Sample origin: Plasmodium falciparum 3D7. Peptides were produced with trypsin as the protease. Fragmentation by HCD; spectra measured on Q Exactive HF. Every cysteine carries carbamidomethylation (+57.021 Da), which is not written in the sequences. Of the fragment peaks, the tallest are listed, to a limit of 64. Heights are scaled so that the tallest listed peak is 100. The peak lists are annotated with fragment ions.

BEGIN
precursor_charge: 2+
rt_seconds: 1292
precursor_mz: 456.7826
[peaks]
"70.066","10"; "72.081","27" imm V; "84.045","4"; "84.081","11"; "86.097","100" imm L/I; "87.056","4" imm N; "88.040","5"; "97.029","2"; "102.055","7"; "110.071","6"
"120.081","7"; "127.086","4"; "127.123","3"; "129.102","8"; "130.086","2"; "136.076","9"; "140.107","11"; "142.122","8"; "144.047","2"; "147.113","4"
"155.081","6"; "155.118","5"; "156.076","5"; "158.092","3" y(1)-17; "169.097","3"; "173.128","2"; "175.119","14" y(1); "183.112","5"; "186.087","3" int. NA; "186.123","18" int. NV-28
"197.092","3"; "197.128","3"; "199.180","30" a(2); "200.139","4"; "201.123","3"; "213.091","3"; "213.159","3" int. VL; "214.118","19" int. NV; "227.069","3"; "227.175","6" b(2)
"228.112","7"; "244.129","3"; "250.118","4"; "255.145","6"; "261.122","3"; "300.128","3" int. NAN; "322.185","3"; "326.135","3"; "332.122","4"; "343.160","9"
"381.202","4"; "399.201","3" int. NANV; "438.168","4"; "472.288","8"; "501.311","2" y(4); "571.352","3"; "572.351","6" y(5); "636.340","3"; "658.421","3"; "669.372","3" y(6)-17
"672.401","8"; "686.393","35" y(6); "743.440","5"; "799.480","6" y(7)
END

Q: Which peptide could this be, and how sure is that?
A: IINANVLR
Confidence in the match: 90%